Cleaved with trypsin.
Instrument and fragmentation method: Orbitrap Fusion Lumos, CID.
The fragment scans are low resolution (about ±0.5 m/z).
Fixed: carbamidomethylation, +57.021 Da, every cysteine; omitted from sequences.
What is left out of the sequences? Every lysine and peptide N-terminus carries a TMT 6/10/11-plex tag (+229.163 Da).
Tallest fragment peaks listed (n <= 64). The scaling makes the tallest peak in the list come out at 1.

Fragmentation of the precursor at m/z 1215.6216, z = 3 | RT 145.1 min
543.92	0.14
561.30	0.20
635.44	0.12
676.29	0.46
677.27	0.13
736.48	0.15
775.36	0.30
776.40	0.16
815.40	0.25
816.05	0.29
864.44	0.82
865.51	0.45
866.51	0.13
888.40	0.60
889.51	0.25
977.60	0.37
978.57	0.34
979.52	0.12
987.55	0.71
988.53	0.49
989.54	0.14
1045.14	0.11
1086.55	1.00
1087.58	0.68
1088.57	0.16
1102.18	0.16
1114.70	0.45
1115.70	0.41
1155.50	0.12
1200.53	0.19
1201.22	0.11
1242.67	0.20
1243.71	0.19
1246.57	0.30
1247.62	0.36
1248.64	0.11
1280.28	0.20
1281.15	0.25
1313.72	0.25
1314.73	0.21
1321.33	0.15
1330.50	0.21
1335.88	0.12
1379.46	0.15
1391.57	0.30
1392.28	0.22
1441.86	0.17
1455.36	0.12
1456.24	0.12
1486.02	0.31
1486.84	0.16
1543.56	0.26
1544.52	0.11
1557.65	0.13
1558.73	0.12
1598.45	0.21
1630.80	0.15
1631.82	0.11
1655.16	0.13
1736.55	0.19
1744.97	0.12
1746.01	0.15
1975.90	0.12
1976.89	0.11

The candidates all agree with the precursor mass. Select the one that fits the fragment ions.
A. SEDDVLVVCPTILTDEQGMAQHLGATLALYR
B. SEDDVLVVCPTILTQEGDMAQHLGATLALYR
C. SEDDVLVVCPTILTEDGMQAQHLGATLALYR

C, which is SEDDVLVVCPTILTEDGMQAQHLGATLALYR.

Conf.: 99%
Fragment annotation: b(8)++ or y(15)+++ at 543.92; b(3) at 561.30; y(5) at 635.44; b(4) at 676.29; b(4) iso1 at 677.27; y(6) at 736.48; b(5) at 775.36; b(5) iso1 at 776.40; y(15)++ at 815.40; y(8) at 864.44; y(8) iso1 at 865.51; b(6) at 888.40; b(6) iso1 at 889.51; y(9) at 977.60; b(7) at 987.55; b(7) iso1 at 988.53; b(8) at 1086.55; b(8) iso1 at 1087.58; y(10) at 1114.70; y(22)++ at 1200.53; y(11) at 1242.67; y(11) iso1 at 1243.71; b(9) at 1246.57; y(23)++ at 1280.28; y(12) at 1313.72; y(12) iso1 at 1314.73; y(25)++ at 1379.46; b(23)++ at 1391.57; y(13) at 1441.86; b(25)++ at 1455.36; b(12) at 1557.65; b(12) iso1 at 1558.73; y(16) at 1744.97; y(16) iso1 at 1746.01